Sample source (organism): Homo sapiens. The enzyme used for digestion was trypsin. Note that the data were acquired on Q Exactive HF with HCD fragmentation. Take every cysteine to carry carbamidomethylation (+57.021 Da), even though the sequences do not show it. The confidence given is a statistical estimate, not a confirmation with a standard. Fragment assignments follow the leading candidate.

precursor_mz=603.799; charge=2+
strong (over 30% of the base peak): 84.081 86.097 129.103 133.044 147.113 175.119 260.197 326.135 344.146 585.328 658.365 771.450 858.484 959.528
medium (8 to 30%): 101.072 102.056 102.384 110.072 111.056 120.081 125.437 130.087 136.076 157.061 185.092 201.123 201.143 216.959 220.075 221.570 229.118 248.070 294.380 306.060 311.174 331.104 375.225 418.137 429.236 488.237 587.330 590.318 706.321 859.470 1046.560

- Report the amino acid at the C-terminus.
  R, that is, arginine.

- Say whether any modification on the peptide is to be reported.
  None.

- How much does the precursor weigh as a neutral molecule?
  Subtract 1.00728 from the m/z and multiply the result by 2: 1205.583 Da.

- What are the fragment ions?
  m/z 175.119: y1 +R
m/z 587.330: y5
m/z 658.365: y6 +A
m/z 771.450: y7 +I
m/z 858.484: y8 +S
m/z 959.528: y9 +T
m/z 1046.560: y10 +S
m/z 248.070: b2 +CS
m/z 331.104: b3-H2O
m/z 418.137: b4-H2O
m/z 133.044: a1
m/z 220.075: a2
m/z 201.123: internal SI
m/z 86.097: immonium L/I
m/z 101.072: immonium Q

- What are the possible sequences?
  CSTSIANQAVR (confident, 99%)

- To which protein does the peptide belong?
  PDZ and LIM domain protein 2 (PDLIM2, Q96JY6), residues 289 to 299.

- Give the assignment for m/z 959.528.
  The ion at m/z 959.528 is y9, corresponding to the last 9 residues (TSIANQAVR), charge 1+.

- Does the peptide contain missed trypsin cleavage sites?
  Zero.

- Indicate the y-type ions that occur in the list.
  y1, y5, y6, y7, y8, y9 and y10.